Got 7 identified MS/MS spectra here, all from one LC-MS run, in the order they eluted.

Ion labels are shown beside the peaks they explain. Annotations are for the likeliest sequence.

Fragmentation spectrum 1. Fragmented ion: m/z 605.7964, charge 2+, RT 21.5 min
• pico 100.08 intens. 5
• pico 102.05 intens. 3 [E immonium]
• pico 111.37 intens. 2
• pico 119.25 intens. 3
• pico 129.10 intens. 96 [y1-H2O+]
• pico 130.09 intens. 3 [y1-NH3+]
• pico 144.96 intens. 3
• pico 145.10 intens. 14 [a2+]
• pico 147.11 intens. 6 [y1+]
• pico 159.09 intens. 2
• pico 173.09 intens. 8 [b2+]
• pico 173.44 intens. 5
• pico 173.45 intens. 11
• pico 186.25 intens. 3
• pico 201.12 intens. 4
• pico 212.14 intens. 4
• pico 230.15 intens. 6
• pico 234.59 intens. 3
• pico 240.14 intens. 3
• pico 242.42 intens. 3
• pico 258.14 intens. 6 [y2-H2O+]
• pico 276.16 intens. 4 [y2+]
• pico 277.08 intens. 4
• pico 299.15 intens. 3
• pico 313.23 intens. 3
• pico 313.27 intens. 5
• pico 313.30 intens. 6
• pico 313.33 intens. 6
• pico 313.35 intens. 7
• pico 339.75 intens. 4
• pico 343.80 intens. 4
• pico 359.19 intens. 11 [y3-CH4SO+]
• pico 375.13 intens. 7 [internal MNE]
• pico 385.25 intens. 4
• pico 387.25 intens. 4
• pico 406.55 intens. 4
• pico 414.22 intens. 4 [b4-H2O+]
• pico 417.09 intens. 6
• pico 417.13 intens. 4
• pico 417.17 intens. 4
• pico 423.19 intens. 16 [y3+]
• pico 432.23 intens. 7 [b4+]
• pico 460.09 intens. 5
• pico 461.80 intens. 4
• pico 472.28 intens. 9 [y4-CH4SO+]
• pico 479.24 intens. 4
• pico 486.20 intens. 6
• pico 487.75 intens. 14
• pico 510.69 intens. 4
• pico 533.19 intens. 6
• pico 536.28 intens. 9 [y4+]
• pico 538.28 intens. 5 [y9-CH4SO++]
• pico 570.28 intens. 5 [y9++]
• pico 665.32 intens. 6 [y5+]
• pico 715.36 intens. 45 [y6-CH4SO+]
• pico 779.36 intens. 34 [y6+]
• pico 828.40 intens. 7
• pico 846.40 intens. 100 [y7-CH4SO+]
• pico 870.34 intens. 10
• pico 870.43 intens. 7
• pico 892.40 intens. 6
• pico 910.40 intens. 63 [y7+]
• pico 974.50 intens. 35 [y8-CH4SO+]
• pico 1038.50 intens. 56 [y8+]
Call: ATKMNELM[Oxidation]EK
Est. probability: 0.99

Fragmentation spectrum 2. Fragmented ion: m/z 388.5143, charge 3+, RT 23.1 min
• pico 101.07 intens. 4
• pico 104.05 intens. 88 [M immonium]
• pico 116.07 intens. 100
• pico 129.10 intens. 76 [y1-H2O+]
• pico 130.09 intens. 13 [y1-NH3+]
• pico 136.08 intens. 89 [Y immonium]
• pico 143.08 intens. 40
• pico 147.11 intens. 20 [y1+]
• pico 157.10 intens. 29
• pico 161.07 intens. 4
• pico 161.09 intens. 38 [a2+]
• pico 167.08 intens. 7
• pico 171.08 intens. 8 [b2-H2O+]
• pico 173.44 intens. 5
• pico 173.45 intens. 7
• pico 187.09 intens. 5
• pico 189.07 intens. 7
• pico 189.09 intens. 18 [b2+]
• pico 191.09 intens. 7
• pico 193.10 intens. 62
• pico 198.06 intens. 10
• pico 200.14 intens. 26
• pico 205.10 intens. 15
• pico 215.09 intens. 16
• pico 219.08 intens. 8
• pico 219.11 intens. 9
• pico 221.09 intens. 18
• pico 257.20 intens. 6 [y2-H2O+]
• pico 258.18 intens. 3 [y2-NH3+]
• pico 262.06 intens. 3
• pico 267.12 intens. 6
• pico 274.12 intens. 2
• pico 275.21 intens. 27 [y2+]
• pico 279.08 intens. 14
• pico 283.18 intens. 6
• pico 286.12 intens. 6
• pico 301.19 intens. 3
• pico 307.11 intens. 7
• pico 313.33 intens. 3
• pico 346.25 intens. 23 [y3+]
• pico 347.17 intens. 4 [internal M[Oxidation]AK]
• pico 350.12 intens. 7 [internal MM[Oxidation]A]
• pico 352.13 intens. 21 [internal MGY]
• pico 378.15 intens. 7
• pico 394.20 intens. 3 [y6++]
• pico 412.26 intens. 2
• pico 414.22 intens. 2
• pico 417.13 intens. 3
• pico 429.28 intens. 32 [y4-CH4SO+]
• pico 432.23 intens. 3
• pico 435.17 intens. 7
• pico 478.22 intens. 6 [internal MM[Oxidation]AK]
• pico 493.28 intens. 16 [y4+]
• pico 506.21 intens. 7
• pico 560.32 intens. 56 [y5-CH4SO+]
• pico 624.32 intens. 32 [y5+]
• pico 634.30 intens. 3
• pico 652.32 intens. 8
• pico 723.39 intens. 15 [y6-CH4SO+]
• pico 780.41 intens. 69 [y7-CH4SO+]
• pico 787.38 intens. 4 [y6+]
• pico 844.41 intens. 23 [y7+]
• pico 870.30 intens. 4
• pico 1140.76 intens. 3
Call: STMGYMM[Oxidation]AKK
Est. probability: 0.98

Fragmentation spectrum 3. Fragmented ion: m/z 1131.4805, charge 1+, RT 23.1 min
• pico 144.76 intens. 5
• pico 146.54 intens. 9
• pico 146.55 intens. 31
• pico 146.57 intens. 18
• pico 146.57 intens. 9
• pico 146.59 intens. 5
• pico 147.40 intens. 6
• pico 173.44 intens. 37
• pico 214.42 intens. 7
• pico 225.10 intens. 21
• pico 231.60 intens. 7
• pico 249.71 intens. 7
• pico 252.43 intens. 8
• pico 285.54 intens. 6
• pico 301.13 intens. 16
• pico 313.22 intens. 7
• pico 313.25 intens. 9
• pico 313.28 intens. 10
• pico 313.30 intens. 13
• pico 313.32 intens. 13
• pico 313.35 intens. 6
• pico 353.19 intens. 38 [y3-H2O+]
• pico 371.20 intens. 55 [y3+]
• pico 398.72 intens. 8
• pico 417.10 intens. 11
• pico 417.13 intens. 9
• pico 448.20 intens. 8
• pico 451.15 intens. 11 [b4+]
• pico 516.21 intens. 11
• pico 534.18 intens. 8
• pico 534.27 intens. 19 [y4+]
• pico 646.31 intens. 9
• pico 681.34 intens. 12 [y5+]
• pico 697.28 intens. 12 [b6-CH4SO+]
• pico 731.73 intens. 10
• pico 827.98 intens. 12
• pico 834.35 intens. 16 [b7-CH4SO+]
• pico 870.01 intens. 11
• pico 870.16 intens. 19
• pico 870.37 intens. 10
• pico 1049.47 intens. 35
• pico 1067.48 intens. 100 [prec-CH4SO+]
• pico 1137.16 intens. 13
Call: SM[Oxidation]TDFYHSK
Est. probability: 0.90

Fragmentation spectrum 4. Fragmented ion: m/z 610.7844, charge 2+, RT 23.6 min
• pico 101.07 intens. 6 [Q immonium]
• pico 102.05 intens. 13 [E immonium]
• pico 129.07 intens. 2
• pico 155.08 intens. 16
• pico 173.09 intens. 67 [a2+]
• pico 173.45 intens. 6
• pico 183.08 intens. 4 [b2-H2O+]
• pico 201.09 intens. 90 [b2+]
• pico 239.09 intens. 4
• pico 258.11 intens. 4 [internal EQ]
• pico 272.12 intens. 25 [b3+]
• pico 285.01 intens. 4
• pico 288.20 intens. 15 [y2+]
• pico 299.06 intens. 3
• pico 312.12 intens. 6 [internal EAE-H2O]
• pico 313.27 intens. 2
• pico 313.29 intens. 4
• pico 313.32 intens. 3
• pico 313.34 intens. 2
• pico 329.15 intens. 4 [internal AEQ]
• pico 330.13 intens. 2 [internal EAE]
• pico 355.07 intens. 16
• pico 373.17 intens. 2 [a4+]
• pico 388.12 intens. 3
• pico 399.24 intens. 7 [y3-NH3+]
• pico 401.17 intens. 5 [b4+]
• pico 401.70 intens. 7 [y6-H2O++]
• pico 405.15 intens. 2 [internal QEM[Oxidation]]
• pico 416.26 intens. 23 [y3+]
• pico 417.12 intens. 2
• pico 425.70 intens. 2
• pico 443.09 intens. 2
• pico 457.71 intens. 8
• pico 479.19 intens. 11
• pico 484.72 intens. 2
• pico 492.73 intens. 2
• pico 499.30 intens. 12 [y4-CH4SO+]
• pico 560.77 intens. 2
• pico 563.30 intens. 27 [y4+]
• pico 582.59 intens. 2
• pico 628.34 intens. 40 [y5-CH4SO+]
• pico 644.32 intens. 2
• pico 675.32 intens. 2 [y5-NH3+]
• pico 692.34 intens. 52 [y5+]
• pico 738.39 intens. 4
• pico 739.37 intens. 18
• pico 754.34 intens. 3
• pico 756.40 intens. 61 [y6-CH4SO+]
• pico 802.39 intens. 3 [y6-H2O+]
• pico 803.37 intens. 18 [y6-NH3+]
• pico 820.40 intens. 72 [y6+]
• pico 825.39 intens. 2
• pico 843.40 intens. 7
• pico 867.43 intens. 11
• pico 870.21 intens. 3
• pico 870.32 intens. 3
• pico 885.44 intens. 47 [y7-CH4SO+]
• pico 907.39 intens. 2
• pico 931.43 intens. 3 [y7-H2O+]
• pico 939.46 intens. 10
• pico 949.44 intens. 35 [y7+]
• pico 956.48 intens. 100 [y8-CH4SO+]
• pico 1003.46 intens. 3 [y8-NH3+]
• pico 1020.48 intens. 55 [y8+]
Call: AEAEQEM[Oxidation]QRI
Est. probability: 0.99

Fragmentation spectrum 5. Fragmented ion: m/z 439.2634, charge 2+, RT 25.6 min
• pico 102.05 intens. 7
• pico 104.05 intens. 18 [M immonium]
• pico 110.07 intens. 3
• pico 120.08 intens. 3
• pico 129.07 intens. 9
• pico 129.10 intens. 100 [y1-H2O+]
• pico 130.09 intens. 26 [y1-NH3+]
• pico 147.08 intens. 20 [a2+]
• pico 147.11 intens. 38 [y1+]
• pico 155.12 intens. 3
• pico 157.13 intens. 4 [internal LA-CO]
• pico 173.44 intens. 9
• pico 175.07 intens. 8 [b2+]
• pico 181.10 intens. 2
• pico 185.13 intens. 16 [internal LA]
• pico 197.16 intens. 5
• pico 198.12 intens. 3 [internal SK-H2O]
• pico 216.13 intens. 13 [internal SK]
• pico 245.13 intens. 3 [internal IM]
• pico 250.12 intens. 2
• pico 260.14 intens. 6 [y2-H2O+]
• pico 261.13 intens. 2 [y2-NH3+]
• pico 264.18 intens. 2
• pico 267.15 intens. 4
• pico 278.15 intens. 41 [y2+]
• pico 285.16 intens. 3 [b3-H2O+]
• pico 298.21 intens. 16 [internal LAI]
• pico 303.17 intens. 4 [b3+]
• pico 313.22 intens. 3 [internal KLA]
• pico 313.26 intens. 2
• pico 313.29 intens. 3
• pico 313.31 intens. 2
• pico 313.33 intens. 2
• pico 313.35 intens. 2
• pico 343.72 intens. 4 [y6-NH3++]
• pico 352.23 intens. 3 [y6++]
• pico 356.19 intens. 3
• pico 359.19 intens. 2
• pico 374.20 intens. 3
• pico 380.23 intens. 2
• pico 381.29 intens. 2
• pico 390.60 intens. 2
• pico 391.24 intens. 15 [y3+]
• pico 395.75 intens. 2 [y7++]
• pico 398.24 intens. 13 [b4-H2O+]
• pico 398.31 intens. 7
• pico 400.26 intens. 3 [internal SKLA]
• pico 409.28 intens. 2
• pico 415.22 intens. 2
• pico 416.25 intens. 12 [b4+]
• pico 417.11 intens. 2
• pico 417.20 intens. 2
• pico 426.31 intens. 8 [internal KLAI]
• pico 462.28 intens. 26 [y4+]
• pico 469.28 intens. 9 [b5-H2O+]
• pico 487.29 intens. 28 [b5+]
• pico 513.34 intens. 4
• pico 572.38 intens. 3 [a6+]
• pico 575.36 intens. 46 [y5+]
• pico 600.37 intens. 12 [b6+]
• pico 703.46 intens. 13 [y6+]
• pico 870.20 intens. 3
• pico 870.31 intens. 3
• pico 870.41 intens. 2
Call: SSKLAIMK
Est. probability: 0.99

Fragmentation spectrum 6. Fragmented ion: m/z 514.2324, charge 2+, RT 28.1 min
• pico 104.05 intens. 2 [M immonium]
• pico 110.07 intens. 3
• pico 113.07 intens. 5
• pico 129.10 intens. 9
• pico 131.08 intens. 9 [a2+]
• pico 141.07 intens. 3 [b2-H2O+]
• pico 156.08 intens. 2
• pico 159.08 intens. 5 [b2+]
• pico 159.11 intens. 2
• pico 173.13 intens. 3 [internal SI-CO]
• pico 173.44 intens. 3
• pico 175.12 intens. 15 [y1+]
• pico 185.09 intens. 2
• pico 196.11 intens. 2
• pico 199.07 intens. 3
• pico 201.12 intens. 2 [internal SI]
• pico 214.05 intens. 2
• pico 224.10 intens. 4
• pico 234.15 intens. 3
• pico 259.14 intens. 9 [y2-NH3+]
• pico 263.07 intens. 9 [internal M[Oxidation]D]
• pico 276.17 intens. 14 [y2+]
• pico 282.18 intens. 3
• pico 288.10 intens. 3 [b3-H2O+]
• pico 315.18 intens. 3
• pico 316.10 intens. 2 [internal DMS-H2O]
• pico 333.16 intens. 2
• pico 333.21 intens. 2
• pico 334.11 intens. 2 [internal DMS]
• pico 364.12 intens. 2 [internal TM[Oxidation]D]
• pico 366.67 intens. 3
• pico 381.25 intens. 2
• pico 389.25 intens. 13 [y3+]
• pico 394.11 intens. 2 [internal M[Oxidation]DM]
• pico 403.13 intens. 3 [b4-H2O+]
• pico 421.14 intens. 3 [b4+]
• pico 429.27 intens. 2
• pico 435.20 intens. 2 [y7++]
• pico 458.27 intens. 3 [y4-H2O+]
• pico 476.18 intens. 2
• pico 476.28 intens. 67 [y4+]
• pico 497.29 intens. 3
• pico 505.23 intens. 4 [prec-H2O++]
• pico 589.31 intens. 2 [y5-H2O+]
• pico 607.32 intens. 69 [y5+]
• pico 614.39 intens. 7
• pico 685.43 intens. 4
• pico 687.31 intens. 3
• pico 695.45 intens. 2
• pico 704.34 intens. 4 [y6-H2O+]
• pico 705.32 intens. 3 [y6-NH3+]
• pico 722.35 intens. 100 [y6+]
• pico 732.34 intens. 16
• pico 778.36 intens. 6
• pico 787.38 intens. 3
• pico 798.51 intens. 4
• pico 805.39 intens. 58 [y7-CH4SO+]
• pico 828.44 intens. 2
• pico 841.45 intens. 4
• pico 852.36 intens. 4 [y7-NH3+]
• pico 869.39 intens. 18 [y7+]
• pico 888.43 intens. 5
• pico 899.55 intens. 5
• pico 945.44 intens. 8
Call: GTM[Oxidation]DMSITR
Est. probability: 0.99
Probably co-isolated: KTIAPALVSK (2+), giving y2+ 234.15; y3+ 333.21; y6+ 614.39; y7+ 685.43; b7+ 695.45; y8+ 798.51; y9+ 899.55

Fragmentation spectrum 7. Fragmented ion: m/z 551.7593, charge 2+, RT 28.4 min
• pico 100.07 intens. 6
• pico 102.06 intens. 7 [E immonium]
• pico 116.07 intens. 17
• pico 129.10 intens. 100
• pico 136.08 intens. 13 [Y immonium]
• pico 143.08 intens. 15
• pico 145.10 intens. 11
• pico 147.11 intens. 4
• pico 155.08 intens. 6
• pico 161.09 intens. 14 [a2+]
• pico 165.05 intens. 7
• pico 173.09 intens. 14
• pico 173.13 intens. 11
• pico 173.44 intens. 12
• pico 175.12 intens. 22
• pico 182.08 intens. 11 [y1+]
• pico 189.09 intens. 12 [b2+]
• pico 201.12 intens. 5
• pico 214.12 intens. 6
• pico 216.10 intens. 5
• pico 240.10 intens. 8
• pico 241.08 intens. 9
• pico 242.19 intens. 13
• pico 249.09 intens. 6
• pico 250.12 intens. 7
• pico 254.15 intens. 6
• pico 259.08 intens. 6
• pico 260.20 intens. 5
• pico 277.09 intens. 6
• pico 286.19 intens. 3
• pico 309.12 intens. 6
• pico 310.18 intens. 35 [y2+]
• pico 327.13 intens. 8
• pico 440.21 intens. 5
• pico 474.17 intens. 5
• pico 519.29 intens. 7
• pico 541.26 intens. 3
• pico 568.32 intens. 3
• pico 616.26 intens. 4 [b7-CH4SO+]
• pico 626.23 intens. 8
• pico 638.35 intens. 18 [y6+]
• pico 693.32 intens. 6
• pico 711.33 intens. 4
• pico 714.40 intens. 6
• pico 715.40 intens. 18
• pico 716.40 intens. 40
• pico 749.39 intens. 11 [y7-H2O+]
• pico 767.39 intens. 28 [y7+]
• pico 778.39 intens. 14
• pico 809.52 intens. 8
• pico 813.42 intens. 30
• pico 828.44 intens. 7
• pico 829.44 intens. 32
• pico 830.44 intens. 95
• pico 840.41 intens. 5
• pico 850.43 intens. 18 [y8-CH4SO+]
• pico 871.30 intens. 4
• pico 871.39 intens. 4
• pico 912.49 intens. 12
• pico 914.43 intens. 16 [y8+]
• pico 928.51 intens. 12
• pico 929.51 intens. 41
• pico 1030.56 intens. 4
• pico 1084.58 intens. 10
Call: STM[Oxidation]EGGTLKY
Est. probability: 0.99

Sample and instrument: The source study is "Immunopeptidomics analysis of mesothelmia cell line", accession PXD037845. organism=Homo sapiens. The analysis was done without digesting the sample with a protease. Instrument used: Orbitrap Fusion.